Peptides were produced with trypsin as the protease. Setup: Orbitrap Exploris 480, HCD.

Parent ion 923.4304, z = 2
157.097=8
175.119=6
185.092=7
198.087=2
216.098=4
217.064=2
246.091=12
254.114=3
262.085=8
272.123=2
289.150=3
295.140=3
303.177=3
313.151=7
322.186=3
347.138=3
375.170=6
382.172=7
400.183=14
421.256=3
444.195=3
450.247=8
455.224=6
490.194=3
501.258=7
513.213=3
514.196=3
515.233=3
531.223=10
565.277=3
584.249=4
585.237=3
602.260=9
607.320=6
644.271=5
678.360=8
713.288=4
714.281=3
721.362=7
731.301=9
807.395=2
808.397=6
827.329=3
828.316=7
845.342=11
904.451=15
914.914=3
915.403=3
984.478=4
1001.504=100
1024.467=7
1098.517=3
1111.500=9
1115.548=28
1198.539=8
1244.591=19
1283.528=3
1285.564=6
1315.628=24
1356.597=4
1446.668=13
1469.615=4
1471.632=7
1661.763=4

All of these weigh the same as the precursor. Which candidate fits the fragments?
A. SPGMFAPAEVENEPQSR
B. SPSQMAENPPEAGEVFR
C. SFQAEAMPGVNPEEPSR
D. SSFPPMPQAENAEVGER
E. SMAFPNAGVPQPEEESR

Select B (SPSQMAENPPEAGEVFR). The counts of b and y ions that match are 3 for A, 21 for B, 2 for C, 1 for D and 1 for E.

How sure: 0.90
Identified fragments: y9 1001.504, y10 1115.548, y12 1315.628, y11 1244.591, y8 904.451, b4 400.183, y13 1446.668, b8 845.342, b5 531.223, b7 731.301, b6 602.260, a2 157.097, y6 678.360, y9++ 501.258, b4-H2O 382.172, b2 185.092, b8-NH3 828.316, int(PSQ) 313.151, y1 175.119, y5 607.320, int(PSQMAE) 644.271, int(SQ) 216.098, y15 1661.763, b7-H2O 713.288, b6-H2O 584.249, y9-NH3 984.478, y3 421.256, int(PSQ-H2O) 295.140, b7-NH3 714.281, b5-H2O 513.213, int(PSQM) 444.195, y2 322.186, parent-NH3++ 914.914, b3-H2O 254.114, b8-H2O 827.329, int(SQM) 347.138, y10-NH3 1098.517, b6-NH3 585.237, b5-NH3 514.196, y7 807.395, int(SQ-H2O) 198.087, b3 272.123